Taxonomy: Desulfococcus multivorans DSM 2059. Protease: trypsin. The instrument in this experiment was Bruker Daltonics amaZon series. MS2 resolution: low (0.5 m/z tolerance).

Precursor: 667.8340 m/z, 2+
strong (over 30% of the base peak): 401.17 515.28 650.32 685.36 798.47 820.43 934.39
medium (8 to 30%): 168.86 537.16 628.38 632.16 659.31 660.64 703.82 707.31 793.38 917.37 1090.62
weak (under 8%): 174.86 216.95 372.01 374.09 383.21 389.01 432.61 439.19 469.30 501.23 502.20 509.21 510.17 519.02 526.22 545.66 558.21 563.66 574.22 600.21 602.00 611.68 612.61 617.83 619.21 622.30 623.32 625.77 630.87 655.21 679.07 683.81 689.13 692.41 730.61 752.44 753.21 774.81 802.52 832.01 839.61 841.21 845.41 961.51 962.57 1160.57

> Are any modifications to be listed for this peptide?
No modification to report.

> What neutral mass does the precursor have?
1333.653 Da, found by subtracting 1.00728 from the m/z and multiplying the difference by 2.

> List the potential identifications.
IMEYIGLNPER
P(correct): 0.99

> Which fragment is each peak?
374.09: b3
383.21: y3-18
401.17: y3
509.21: a4
515.28: y4
537.16: b4
622.30: a5
628.38: y5
650.32: b5
685.36: y6
707.31: b6
798.47: y7
802.52: b7-18
820.43: b7
917.37: b8-17
934.39: b8
961.51: y8
1090.62: y9
1160.57: b10

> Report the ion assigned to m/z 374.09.
The peak at m/z 374.09 is b3: the first 3 residues (IME), charge 1+.

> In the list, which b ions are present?
b3, b4, b5, b6, b7, b8 and b10.

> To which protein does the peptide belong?
Methyl-viologen-reducing hydrogenase delta subunit (dsmv_2377, S7TTW8), residues 52 to 62.